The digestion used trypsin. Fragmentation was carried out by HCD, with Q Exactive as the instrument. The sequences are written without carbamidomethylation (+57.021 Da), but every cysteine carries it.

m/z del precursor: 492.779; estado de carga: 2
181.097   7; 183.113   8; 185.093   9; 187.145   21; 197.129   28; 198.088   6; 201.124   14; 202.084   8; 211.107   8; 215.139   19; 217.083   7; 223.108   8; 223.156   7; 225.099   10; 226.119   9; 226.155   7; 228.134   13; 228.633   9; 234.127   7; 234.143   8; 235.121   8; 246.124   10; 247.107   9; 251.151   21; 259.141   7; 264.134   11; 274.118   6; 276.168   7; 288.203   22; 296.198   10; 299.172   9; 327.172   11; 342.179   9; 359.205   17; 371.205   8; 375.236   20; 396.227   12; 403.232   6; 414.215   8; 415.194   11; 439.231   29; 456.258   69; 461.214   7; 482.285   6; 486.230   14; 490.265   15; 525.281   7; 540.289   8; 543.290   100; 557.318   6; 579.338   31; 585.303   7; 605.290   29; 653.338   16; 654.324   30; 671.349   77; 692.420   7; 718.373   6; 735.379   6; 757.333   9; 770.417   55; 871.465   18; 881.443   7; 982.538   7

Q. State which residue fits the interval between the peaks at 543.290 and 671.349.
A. That is a gap of 128.059, so it matches glutamine (Q) (residue mass 128.059).

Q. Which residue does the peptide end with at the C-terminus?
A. That is arginine (R).

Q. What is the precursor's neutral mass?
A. The expression (m/z − 1.00728) × 2 evaluates to 983.543 Da.

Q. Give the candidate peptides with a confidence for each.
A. {"LTVQSPPSR": "99%"}

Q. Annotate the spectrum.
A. internal TV-H2O at 183.113, internal SP at 185.093, a2 at 187.145, b2-H2O at 197.129, internal TV at 201.124, b2 at 215.139, internal VQ at 228.134, y4^2+ at 228.633, b3-H2O at 296.198, y6-H2O^2+ at 327.172, y3-NH3 at 342.179, y3 at 359.205, y4-NH3 at 439.231, y4 at 456.258, y5-H2O at 525.281, y5 at 543.290, y6-H2O at 653.338, y6-NH3 at 654.324, y6 at 671.349, y7 at 770.417, y8 at 871.465

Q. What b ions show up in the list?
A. b2.

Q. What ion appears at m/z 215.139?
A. mz=215.139; ion=b2; description=the first 2 residues (LT), charge 1+

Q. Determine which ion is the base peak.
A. m/z 543.290 represents y5, namely the last 5 residues (SPPSR), charge 1+.

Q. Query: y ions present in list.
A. y3, y4, y5, y6, y7 and y8.